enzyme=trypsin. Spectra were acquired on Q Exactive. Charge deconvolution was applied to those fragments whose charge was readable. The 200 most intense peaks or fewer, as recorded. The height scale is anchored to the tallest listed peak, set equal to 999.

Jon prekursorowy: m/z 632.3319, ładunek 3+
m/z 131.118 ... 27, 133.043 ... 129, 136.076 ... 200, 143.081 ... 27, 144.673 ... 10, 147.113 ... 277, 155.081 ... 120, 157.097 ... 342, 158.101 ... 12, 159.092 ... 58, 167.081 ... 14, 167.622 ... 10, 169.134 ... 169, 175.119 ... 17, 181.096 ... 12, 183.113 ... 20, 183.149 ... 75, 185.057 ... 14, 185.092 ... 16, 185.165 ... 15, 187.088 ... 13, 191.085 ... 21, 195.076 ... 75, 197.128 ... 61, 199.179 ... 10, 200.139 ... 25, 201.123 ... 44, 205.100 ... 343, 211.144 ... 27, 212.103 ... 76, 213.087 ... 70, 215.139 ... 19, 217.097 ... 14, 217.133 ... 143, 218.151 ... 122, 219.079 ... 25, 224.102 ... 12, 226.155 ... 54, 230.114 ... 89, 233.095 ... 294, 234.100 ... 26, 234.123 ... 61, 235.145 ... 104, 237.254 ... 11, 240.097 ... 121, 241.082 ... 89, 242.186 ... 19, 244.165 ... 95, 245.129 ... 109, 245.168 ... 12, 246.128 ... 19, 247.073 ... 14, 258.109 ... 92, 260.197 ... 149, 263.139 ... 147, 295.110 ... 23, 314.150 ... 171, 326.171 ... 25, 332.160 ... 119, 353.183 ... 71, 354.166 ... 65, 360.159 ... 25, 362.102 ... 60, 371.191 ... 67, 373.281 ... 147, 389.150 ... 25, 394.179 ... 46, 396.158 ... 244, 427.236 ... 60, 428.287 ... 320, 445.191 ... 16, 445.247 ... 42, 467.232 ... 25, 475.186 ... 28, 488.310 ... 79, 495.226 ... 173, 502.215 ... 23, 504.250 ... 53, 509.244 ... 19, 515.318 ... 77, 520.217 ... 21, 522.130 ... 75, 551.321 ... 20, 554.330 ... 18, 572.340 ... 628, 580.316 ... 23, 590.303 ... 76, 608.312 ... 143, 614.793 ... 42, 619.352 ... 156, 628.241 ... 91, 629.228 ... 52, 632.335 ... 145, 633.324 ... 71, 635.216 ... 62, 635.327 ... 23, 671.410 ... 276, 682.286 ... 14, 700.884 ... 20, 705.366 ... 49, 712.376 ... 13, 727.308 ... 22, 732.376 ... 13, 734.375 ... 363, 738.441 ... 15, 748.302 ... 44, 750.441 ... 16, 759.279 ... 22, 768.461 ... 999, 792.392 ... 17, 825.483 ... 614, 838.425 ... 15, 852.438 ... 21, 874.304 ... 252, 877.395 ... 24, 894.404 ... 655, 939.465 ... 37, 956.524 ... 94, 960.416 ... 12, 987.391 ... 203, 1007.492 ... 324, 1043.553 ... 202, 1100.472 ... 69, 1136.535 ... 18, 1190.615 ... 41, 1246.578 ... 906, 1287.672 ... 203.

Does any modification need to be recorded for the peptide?
Nope.

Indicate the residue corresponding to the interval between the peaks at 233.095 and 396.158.
Spacing 163.063 -> tyrosine (Y), residue mass 163.063.

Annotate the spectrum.
* 147.113 = y1 +K
* 218.151 = y2 +A
* 428.287 = y4 +PI
* 515.318 = y5 +S
* 572.340 = y6 +G
* 671.410 = y7 +V
* 768.461 = y8 +P
* 825.483 = y9 +G
* 956.524 = y10 +M
* 1043.553 = y11 +S
* 1190.615 = y12 +F
* 1287.672 = y13 +P
* 700.884 = y14++ +L
* 233.095 = b2 +TM
* 396.158 = b3 +Y
* 495.226 = b4 +V
* 608.312 = b5 +L
* 705.366 = b6 +P
* 852.438 = b7 +F
* 939.465 = b8 +S
* 200.139 = y2-H2O
* 201.123 = y2-NH3
* 554.330 = y6-H2O
* 590.303 = b5-H2O
* 205.100 = a2
* 467.232 = a4
* 580.316 = a5
* 632.335 = precursor+++
* 155.081 = internal-GP
* 157.097 = internal-VG
* 167.081 = internal-SP-H2O
* 169.134 = internal-PV-CO
* 183.149 = internal-LP-CO
* 185.092 = internal-SP
* 191.085 = internal-SM-CO
* 197.128 = internal-PV
* 211.144 = internal-LP
* 217.133 = internal-PF-CO
* 219.079 = internal-SM
* 235.145 = internal-YV-CO
* 245.129 = internal-PF
* 263.139 = internal-YV
* 295.110 = internal-MY
* 314.150 = internal-PFS-H2O
* 332.160 = internal-PFS
* 394.179 = internal-MYV
* 445.247 = internal-LPFS
* 551.321 = internal-PVGSPI
* 136.076 = Y immonium
* 158.101 = internal-VG isotope
* 234.100 = b2 isotope

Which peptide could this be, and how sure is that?
TMYVLPFSMGPVGSPIAK
Reliability: 99%